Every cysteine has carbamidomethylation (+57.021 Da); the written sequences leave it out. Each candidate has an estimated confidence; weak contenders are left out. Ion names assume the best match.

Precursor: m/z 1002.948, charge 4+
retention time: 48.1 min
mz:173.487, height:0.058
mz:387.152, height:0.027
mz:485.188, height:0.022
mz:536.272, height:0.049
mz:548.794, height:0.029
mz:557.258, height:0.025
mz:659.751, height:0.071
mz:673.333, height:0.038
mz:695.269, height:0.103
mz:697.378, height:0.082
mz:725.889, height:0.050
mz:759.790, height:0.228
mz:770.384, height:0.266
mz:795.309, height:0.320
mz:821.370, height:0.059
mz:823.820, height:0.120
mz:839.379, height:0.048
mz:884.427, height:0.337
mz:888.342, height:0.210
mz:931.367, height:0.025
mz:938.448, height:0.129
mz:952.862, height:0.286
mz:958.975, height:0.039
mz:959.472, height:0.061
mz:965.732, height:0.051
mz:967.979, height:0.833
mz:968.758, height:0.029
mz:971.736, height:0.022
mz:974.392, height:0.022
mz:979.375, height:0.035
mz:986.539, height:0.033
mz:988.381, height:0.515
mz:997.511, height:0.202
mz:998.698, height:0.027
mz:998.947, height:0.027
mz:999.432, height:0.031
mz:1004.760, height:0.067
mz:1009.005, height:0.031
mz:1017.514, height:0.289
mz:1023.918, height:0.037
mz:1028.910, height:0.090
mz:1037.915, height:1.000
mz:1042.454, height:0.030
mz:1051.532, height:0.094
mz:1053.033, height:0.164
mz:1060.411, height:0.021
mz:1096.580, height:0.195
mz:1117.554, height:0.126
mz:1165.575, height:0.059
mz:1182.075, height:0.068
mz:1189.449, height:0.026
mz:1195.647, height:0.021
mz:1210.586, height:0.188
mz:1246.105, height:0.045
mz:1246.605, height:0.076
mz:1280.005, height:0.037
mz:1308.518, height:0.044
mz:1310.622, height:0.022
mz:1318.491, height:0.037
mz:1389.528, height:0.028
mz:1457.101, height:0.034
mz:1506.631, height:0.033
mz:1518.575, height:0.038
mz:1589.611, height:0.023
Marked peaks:
| m/z | ion |
|---|---|
| 536.272 | y5 |
| 673.333 | y6 +H |
| 770.384 | y7 +P |
| 884.427 | y8 +N |
| 997.511 | y9 +L |
| 1096.580 | y10 +V |
| 548.794 | y10(2+) |
| 1195.647 | y11 +V |
| 697.378 | y13(2+) +PT |
| 725.889 | y14(2+) +G |
| 967.979 | y18(2+) |
| 1017.514 | y19(2+) +V |
| 1053.033 | y20(2+) +A |
| 1117.554 | y21(2+) +E |
| 1182.075 | y22(2+) +E |
| 1210.586 | y23(2+) +G |
| 1246.105 | y24(2+) +A |
| 1310.622 | y25(2+) +E |
| 931.367 | b7 |
| 1060.411 | b8 +E |
| 1189.449 | b9 +E |
| 1318.491 | b10 +E |
| 659.751 | b10(2+) |
| 1389.528 | b11 +A |
| 695.269 | b11(2+) |
| 1518.575 | b12 +E |
| 759.790 | b12(2+) |
| 1589.611 | b13 +A |
| 795.309 | b13(2+) |
| 823.820 | b14(2+) +G |
| 888.342 | b15(2+) +E |
| 952.862 | b16(2+) +E |
| 988.381 | b17(2+) +A |
| 1037.915 | b18(2+) +V |
| 1280.005 | b22(2+) |
| 1308.518 | b23(2+) +G |
| 1457.101 | b26(2+) +PTV |
| 1506.631 | b27(2+) +V |
| 958.975 | y18-H2O(2+) |
| 959.472 | y18-NH3(2+) |
| 1009.005 | y19-NH3(2+) |
| 979.375 | b17-H2O(2+) |
| 1028.910 | b18-H2O(2+) |
| 998.698 | parent-NH3(4+) |
| 387.152 | EAGE internal |
| 485.188 | PEEE internal |
| 998.947 | parent-NH3(4+) M+1 |
| 1246.605 | y24(2+) M+1 |
Proposed sequence: REEEEEEEEEAEAGEEAVPEEEGPTVVLNPHPSLGY
Confidence: 0.99
Modified residues: none
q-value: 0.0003
Protein match: Chromogranin-A (CHGA, P10645)
Protein positions: 227-262
Measured neutral mass: 4007.763 Da
Peptide ends: one end was not made by the enzyme

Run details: Sample source (organism): Homo sapiens. Experimental condition: strain: SH-SY5Y; material: conditioned culture medium (secretome); genotype: wild type; medium: serum-free RPMI. Digest: trypsin. Data were collected with HCD fragmentation on Orbitrap Fusion.